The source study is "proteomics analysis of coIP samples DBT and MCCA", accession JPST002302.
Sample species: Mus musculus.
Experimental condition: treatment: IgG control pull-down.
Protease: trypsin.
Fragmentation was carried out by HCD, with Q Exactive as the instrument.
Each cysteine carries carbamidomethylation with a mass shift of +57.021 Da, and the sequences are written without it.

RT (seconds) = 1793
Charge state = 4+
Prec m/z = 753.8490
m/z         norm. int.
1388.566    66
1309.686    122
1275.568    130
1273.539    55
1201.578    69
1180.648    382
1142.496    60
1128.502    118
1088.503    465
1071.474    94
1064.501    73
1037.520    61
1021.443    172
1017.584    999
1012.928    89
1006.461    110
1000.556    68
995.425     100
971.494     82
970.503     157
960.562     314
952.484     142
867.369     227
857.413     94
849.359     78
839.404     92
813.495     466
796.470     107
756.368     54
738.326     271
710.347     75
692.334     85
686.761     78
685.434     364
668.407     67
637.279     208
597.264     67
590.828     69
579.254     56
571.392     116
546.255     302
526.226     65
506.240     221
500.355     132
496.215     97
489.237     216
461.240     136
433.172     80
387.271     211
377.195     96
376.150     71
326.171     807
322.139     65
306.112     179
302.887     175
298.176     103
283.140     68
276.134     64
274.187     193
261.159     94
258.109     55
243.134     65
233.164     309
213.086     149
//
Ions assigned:
377.195 y3
506.240 y4
637.279 y5
738.326 y6
867.369 y7
995.425 y8
1142.496 y9
1273.539 y10
1388.566 y11
1021.443 y17²⁺
1128.502 y19²⁺
261.159 b2
756.368 b7
857.413 b8
970.503 b9
849.359 y7-H2O
1012.928 y17-NH3²⁺
839.404 b8-H2O
952.484 b9-H2O
1064.501 b19-NH3²⁺
233.164 a2
283.140 int(PGQ)
433.172 int(TMEA)
526.226 int(PGQQD)
Proposed peptide: FLSN[+0.9840]GHVTIPGQQDKDMFQETMEAMR picked at isotope +1 0.90
Monoisotopic mass: 3010.3623 Da; Matched intensity: 29%; Cleavages seen: 13 of 25; Species: Mus musculus